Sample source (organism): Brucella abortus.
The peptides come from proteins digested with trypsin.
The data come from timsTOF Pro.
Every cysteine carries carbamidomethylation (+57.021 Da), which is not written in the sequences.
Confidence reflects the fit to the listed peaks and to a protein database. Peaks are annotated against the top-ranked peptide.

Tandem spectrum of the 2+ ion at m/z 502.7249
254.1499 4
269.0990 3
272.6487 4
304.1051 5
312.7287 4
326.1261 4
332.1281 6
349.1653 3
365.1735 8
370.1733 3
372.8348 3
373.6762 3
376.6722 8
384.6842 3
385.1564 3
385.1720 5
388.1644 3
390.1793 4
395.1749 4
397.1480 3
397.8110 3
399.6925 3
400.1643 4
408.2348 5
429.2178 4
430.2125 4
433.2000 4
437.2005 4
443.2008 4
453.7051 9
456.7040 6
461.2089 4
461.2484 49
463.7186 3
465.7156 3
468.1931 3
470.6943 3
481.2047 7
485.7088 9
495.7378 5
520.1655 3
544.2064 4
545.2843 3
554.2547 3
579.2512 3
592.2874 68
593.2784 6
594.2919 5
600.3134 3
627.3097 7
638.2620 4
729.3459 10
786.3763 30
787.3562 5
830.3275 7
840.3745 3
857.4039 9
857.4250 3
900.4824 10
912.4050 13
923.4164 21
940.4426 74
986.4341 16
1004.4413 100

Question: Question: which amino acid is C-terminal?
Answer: R, that is, arginine.

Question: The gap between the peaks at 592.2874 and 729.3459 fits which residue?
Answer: The step is 137.0585; histidine (H) has residue mass 137.0589 and matches it.

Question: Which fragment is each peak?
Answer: y(4) (461.2484) | y(5) (592.2874) | y(6) (729.3459) | y(6)++ (365.1735) | y(7) (786.3763) | y(8) (857.4039) | b(5) (544.2064) | b(8) (830.3275) | y(7)-H2O++ (384.6842) | y(7)-NH3++ (385.1720) | y(8)-NH3 (840.3745) | parent (1004.4413) | GHM internal (326.1261)

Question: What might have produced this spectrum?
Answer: M[+15.9949]AGHMGQTR (prob. 0.99)

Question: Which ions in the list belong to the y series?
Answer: y4, y5, y6, y7 and y8.

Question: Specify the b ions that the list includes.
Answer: b5 and b8.